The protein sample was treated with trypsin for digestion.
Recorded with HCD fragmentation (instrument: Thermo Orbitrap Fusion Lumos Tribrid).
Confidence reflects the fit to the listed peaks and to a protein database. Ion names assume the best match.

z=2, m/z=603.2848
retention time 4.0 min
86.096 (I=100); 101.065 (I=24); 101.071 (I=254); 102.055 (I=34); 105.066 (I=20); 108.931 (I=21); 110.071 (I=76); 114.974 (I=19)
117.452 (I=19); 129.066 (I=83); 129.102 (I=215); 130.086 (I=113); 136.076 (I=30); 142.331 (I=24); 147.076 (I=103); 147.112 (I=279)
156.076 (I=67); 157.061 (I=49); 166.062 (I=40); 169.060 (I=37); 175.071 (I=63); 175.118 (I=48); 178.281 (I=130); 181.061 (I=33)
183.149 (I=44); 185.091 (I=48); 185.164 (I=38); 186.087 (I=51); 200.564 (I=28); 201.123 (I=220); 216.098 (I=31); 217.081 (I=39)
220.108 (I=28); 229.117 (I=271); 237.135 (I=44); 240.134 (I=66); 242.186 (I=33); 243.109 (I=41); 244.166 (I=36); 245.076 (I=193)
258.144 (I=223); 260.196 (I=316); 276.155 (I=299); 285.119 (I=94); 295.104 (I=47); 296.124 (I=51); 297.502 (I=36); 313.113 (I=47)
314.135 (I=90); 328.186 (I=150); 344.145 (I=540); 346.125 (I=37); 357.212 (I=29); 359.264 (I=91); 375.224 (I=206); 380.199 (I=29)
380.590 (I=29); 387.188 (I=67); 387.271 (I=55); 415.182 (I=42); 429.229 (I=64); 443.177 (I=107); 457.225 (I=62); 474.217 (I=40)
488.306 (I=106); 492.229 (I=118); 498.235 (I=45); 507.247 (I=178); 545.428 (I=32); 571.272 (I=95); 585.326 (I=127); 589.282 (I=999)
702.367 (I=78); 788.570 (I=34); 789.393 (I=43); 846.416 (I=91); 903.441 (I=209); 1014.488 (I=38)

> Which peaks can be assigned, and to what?
147.112  y1 +K
276.155  y2 +E
492.229  y4 +SE
589.282  y5 +P
702.367  y6 +L
789.393  y7 +S
846.416  y8 +G
903.441  y9 +G
175.071  b2 +SS
129.102  y1-18
130.086  y1-17
258.144  y2-18
387.188  y3-18
474.217  y4-18
571.272  y5-18
507.247  y10-18(2+)
157.061  b2-18
285.119  b3-18
147.076  a2
185.091  PS internal
186.087  QG internal
201.123  SL internal
216.098  SQ internal
217.081  SE internal
243.109  QGG internal
296.124  PSE-18 internal
314.135  PSE internal
346.125  SEE internal
443.177  PSEE internal
86.096  immonium L/I
101.071  immonium Q
102.055  immonium E

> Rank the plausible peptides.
{"SSQGGSLPSEEK": "99%"}

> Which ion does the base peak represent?
That peak, m/z 589.282, is y5: the last 5 residues (PSEEK), charge 1+.